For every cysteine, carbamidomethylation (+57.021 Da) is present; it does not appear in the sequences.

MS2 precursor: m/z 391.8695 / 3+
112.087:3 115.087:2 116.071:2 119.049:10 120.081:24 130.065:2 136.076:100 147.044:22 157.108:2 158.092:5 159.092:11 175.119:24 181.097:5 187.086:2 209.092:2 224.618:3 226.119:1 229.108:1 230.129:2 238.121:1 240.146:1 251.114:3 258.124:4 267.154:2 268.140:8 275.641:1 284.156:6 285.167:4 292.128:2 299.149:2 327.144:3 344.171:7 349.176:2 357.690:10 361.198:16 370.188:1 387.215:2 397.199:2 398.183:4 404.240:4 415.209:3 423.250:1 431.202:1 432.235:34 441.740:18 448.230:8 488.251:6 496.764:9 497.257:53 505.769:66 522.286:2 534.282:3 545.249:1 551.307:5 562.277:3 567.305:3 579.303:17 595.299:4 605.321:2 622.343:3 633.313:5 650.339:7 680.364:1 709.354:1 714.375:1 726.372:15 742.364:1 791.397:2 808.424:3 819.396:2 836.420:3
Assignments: 175.12 -> y1; 361.20 -> y2; 432.24 -> y3; 579.30 -> y4; 726.37 -> y5; 441.74 -> y6(2+); 505.77 -> y7(2+); 292.13 -> b2; 448.23 -> b3; 224.62 -> b3(2+); 595.30 -> b4; 742.36 -> b5; 157.11 -> y1-H2O; 158.09 -> y1-NH3; 344.17 -> y2-NH3; 415.21 -> y3-NH3; 562.28 -> y4-NH3; 497.26 -> y7-NH3(2+); 431.20 -> b3-NH3; 567.31 -> a4; 714.38 -> a5; 230.13 -> internal AW-CO; 258.12 -> internal AW; 285.17 -> internal QR; 522.29 -> internal RFFA; 112.09 -> imm R-NH3; 120.08 -> imm F; 136.08 -> imm Y; 159.09 -> imm W
Putative peptide: YQRFFAWR (prob. 0.99)
Modifications: none | Molecular formula: C58H76N16O11 | Monoisotopic mass: 1172.5879 Da | Intensity explained: 73% | Backbone bonds with an ion: 7 of 7 | Measured neutral mass: 1172.587 Da | Order taken from the database: none

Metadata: Experimental condition: run type: standard. Fragmentation was done with HCD. The peptides are synthetic standards.